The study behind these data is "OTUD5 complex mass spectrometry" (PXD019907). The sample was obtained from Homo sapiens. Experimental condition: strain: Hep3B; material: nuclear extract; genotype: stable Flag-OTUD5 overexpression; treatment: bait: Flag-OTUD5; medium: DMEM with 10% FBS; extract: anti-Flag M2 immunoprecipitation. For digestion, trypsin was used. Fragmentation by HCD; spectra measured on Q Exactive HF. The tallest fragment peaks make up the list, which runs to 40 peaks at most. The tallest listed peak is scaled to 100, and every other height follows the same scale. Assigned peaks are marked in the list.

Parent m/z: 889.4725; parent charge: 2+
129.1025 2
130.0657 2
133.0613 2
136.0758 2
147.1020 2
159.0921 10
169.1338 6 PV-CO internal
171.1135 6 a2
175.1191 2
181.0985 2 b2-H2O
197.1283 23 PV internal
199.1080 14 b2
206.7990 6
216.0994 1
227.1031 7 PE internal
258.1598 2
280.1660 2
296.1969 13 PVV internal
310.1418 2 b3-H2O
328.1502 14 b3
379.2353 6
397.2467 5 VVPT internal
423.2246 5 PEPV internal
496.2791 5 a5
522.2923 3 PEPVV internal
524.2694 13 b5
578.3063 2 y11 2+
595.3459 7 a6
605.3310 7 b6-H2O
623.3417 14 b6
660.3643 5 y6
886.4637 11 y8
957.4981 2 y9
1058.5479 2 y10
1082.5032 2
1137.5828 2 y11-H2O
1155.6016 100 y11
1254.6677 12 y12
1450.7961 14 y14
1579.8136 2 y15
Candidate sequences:
1. TPEPVVPTAPELRPSTS (prob. 99%)
Cleavages seen: 8 of 16; Protein match: Mediator of DNA damage checkpoint protein 1 (MDC1, Q14676); Order not fixed by the main ion series: T1-P2, P4-V5, P10-E11, L12-S17